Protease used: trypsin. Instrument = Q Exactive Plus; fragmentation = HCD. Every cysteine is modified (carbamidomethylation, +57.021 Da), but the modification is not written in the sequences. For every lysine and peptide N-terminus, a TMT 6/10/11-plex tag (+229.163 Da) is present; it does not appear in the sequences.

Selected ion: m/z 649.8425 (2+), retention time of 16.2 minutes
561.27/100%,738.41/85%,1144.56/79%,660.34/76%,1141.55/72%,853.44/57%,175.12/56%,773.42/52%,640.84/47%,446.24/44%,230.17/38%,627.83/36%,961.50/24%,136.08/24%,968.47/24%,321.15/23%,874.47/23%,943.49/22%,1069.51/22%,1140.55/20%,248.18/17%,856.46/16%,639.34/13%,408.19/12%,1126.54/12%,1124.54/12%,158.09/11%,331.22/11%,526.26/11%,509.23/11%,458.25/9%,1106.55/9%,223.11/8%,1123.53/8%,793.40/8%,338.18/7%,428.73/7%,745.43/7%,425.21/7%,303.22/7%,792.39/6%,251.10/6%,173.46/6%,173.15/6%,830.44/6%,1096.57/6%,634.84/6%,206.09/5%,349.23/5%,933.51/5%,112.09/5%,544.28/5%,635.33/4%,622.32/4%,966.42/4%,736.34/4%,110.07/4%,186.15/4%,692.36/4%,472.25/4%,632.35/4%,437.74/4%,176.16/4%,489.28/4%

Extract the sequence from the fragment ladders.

The precursor has m/z 649.8425 and charge 2+, which gives a neutral mass of 1297.670 Da.

y series, C-terminal end first, starting from the mass of water plus a proton (19.018):
y1 175.12: +156.10 = R
y2 338.18: +163.06 = Y
y3 425.21: +87.03 = S
y4 526.26: +101.05 = T
y5 639.34: +113.08 = L/I
y6 738.41: +99.07 = V
y7 853.44: +115.03 = D
y8 968.47: +115.03 = D
MH+ exceeds the last y ion by 330.21, corresponding to T with the terminal +229.16

From a start of one proton (1.007), the b ions read from the N-terminal end:
b1 331.22: +330.21 = T with the terminal +229.16
b2 446.24: +115.02 = D
b3 561.27: +115.03 = D
b4 660.34: +99.07 = V
b5 773.42: +113.08 = L/I
b6 874.47: +101.05 = T
b7 961.50: +87.03 = S
Last b ion to whole peptide (MH+, less water): 319.17 = perhaps R + Y (order unknown)

The peptide TDDVITSYR is the match, with a theoretical mass of 1297.672 Da. These steps cannot tell L from I.

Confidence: very high, 99%
Annotated peaks:
- 561.27: b3
- 738.41: y6
- 660.34: b4
- 853.44: y7
- 175.12: y1
- 773.42: b5
- 640.84: p-H2O++
- 446.24: b2
- 230.17: cleaved tag
- 961.50: b7
- 136.08: immonium Y
- 968.47: y8
- 321.15: y2-NH3
- 874.47: b6
- 943.49: b7-H2O
- 856.46: b6-H2O
- 639.34: y5
- 408.19: y3-NH3
- 158.09: y1-NH3
- 331.22: b1
- 526.26: y4
- 509.23: y4-NH3
- 1106.55: b8-H2O
- 223.11: internal SY-CO
- 338.18: y2
- 745.43: a5
- 425.21: y3
- 303.22: a1
- 251.10: internal SY
- 933.51: a7
- 112.09: immonium R-NH3
- 622.32: y5-NH3
- 632.35: a4